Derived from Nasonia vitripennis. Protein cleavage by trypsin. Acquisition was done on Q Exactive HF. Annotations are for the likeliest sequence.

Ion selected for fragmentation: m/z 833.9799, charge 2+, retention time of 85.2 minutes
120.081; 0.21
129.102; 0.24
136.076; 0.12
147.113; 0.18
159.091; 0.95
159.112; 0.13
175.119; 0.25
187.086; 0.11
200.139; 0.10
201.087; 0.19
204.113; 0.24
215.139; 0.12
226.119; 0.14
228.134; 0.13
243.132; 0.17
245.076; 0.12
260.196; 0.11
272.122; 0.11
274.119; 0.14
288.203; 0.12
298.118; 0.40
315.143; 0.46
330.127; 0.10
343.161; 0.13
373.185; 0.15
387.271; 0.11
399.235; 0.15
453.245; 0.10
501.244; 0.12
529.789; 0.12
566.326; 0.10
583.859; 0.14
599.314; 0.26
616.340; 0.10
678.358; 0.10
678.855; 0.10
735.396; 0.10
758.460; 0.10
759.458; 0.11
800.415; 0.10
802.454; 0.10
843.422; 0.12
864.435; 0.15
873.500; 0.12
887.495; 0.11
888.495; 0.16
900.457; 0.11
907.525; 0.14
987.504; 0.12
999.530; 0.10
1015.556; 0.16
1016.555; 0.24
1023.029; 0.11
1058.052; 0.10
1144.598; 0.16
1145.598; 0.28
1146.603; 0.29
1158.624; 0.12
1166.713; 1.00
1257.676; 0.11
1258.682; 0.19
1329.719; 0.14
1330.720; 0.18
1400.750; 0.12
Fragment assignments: 147.113 -> y1+ +K, 260.196 -> y2+ +L, 1166.713 -> y10+, 583.859 -> y10++, 373.185 -> b3+ +SVW, 501.244 -> b4+ +Q, 129.102 -> y1-H2O+, 159.112 -> a2+, 453.245 -> internal QPQV, 566.326 -> internal PQVQI, 159.091 -> imm(W)
Proposed sequence: SVWQPQVQILLDLK - 90%
Modified residues: none
Elemental formula: C78H127N19O21
Calculated mass: 1665.9454 Da
Precursor error: -0.1 ppm
Explained intensity: 29%
Bonds covered: 4 of 13
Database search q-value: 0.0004
Precursor neutral mass: 1665.945 Da
Order not shown by the fragments: S1-W3, P5-D12